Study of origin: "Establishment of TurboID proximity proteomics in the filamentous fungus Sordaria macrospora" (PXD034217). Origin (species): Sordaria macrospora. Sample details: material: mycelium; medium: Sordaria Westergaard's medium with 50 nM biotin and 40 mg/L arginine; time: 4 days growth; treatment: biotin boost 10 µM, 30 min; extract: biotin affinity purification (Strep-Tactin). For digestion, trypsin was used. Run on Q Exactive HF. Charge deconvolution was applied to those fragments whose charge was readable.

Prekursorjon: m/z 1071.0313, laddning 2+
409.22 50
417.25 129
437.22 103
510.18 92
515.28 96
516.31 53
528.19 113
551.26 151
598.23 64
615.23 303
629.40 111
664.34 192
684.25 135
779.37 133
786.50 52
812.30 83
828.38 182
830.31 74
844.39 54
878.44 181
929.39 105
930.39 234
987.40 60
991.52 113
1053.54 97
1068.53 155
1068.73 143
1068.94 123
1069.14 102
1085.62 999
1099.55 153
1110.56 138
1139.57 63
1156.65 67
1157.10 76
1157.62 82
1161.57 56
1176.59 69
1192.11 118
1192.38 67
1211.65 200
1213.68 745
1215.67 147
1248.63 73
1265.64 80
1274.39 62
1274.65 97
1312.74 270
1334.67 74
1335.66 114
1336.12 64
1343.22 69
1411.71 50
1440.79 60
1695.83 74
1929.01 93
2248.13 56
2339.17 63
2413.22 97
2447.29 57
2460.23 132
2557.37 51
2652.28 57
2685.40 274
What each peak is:
417.25,y(3) +ELR
516.31,y(4) +V
629.40,y(5) +L
528.19,b(5)
615.23,b(6) +S
830.31,b(8) +SQ
929.39,b(9) +V
510.18,b(5)-H2O
684.25,b(7)-H2O
812.30,b(8)-H2O
What it could be:
  (fo)-ADPTDSSQVGAPMAGVLVELR [35%]